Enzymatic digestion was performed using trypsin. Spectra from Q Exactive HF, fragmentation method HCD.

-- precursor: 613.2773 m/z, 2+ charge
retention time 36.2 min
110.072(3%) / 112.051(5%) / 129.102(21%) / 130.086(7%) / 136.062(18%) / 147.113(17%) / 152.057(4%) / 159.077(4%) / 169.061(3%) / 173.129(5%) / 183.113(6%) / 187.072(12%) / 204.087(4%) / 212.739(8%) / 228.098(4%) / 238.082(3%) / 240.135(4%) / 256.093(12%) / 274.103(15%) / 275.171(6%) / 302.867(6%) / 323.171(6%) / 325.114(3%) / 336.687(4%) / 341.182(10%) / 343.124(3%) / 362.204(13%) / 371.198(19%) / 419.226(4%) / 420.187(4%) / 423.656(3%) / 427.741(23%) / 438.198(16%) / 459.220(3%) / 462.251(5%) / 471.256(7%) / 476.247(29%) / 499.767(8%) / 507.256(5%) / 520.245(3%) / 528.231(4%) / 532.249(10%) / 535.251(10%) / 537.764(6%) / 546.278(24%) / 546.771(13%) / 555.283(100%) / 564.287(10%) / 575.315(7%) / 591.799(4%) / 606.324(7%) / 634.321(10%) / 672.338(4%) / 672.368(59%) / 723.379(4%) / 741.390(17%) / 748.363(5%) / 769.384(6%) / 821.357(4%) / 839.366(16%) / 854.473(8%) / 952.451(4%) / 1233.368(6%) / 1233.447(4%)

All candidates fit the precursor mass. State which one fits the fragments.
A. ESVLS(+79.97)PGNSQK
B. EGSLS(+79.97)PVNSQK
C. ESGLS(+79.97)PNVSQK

Answer: B
Matched b and y ions per candidate: 4 for A, 13 for B and 10 for C.

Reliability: 0.99
Peak labels: y1+ = 147.113 | y2+ = 275.171 | y3+ = 362.204 | y4+ = 476.247 | y5+ = 575.315 | y6+ = 672.368 | y6++ = 336.687 | y7+ = 839.366 | y7++ = 420.187 | y8+ = 952.451 | y9++ = 520.245 | b2+ = 187.072 | b3+ = 274.103 | y1-H2O+ = 129.102 | y1-NH3+ = 130.086 | y4-NH3+ = 459.220 | y7-H3PO4+ = 741.390 | y7-H2O+ = 821.357 | y7-H3PO4++ = 371.198 | y8-H3PO4+ = 854.473 | y8-H3PO4++ = 427.741 | y9-H3PO4++ = 471.256 | y10-H3PO4++ = 499.767 | b2-H2O+ = 169.061 | b3-H2O+ = 256.093 | a2+ = 159.077 | parent-H3PO4++ = 564.287